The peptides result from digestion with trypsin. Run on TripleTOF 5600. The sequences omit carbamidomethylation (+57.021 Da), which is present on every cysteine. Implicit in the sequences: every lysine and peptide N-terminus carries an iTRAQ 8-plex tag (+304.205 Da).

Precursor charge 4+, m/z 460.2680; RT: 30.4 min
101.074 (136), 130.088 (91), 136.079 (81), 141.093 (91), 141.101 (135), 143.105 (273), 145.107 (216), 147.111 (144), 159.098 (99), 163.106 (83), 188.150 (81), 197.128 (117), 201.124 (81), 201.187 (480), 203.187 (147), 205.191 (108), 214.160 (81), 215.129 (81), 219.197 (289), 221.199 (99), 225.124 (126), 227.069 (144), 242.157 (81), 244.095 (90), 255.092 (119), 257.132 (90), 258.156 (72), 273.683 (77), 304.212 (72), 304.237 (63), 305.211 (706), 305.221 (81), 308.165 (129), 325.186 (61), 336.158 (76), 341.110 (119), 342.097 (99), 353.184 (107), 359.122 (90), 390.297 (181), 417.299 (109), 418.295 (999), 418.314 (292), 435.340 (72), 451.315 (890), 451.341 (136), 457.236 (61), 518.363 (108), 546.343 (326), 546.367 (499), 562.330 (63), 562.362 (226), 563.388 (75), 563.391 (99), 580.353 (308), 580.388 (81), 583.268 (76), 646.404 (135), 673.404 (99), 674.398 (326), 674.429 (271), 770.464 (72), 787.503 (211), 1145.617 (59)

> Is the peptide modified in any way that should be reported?
No, nothing to report.

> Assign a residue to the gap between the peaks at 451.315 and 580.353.
Here the gap is 129.038, a match for glutamate (E) with its residue mass of 129.043.

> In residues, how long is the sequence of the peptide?
Number of residues: 10.

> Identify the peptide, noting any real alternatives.
1. LQQIQDDLEK (prob. 99%)

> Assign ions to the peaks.
tag ion 305.21, a1 390.30, b1 418.30, y1 451.32, a2 518.36, y2 580.35, b4-NH3 770.46, b4 787.50, b7 1145.62

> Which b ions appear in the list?
b1, b4 and b7.

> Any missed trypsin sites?
It has none.